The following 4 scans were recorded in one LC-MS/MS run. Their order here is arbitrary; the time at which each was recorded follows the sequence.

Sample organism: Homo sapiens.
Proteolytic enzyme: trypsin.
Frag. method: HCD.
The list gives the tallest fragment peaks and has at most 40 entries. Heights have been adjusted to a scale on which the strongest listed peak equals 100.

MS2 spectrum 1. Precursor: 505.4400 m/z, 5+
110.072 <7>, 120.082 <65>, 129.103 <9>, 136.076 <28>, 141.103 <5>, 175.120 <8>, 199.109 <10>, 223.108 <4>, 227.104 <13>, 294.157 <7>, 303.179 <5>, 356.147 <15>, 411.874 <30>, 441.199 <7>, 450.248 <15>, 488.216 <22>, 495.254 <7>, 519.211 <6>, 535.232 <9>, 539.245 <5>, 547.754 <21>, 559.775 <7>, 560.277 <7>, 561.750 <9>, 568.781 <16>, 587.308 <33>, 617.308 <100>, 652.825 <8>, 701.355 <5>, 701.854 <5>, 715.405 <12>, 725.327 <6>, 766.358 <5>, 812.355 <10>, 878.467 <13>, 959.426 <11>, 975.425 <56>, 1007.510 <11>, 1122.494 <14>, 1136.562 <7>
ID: YSFHPVEDFPAPEEYKHFQR (0.99)
Ions assigned: immonium H = 110.072; immonium F = 120.082; immonium Y = 136.076; y1 = 175.120; int PE-CO = 199.109; a2 = 223.108; int PE = 227.104; y4^2 = 294.157; y2 = 303.179; int PEE = 356.147; y9^3 = 411.874; int PVED = 441.199; y3 = 450.248; b8^2 = 488.216; y7-H2O^2 = 495.254; int PEEY = 519.211; b4 = 535.232; y8-H2O^2 = 559.775; y8-H2O^2 iso1 = 560.277; b9^2 = 561.750; y8^2 = 568.781; y4 = 587.308; y9^2 = 617.308; y10^2 = 652.825; y11^2 = 701.355; y11^2 iso1 = 701.854; y5 = 715.405; y6 = 878.467; b8 = 975.425; y7 = 1007.510; b9 = 1122.494; y8 = 1136.562
tR = 44.4 min

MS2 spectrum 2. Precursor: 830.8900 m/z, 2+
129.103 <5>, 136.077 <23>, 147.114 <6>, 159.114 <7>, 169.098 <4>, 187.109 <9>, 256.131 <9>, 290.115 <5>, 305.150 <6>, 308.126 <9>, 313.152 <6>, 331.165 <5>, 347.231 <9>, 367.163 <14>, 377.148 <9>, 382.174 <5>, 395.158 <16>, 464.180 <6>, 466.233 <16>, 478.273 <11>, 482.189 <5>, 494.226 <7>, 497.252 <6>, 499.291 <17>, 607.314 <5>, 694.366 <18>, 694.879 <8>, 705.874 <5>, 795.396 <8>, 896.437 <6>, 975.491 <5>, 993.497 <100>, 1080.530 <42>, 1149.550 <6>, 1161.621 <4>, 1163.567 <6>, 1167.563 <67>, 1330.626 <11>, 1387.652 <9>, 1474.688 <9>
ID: VSSGYSSPTTSEMSIK (0.99)
Ions assigned: y1-H2O = 129.103; immonium Y = 136.077; y1 = 147.114; a2 = 159.114; b2-H2O = 169.098; b2 = 187.109; b3-H2O = 256.131; int SGY-H2O = 290.115; int SGY = 308.126; b4-H2O = 313.152; b4 = 331.165; y3 = 347.231; int SSGY = 395.158; a5 = 466.233; y4 = 478.273; b5 = 494.226; y9^2 = 497.252; y5 = 607.314; y7 = 795.396; y8 = 896.437; y9-H2O = 975.491; y9 = 993.497; y10 = 1080.530; y11-H2O = 1149.550; y11 = 1167.563; y12 = 1330.626; y13 = 1387.652; y14 = 1474.688
tR = 38.0 min

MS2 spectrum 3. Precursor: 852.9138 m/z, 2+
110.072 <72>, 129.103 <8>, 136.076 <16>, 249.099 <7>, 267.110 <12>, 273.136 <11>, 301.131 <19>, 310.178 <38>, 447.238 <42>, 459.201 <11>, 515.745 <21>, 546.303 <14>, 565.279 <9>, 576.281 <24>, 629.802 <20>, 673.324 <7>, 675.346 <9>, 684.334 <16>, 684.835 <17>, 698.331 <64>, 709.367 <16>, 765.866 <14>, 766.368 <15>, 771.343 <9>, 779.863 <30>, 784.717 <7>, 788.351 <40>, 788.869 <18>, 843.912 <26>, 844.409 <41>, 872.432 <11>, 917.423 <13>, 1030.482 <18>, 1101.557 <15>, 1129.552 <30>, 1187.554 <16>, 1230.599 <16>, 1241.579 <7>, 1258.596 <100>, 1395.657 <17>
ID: RFHTMDELVEHYK (0.99)
Ions assigned: immonium H = 110.072; y1-H2O = 129.103; immonium Y = 136.076; int EH-H2O = 249.099; int EH = 267.110; int HY-CO = 273.136; int HY = 301.131; y2 = 310.178; y3 = 447.238; b7^2 = 459.201; b8^2 = 515.745; b9^2 = 565.279; y4 = 576.281; b10^2 = 629.802; b5 = 673.324; y5 = 675.346; b11^2 = 698.331; y12-H2O^2 = 765.866; y12-H2O^2 iso1 = 766.368; b12-NH3^2 = 771.343; b12^2 = 779.863; b6 = 788.351; p-H2O^2 = 843.912; p-NH3^2 = 844.409; b8 = 1030.482; a9 = 1101.557; b9 = 1129.552; a10 = 1230.599; b10-NH3 = 1241.579; b10 = 1258.596; b11 = 1395.657
tR = 40.7 min

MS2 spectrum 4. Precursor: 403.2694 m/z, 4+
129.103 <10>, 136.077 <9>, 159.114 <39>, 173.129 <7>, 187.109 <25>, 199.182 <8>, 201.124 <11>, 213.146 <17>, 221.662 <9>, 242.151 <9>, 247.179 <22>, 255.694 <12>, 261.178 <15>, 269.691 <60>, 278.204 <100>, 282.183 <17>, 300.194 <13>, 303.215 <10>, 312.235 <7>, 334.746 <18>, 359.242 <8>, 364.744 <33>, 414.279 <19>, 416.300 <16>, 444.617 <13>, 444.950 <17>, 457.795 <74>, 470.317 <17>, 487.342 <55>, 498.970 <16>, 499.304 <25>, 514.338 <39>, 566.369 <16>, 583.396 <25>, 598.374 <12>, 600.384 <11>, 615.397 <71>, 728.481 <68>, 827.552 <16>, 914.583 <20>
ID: KKNVLISVLQAIRK (0.99)
Ions assigned: b2^2 = 129.103; int SV-CO = 159.114; int IS-CO = 173.129; int SV = 187.109; int IS = 201.124; int LQ = 242.151; int ISV-H2O = 282.183; int ISV = 300.194; y2 = 303.215; y6^2 = 364.744; y7^2 = 414.279; y3 = 416.300; y8^2 = 457.795; y4 = 487.342; y9^2 = 514.338; b5-NH3 = 566.369; b5 = 583.396; y5-NH3 = 598.374; y5 = 615.397; y6 = 728.481; y7 = 827.552; y8 = 914.583
tR = 49.6 min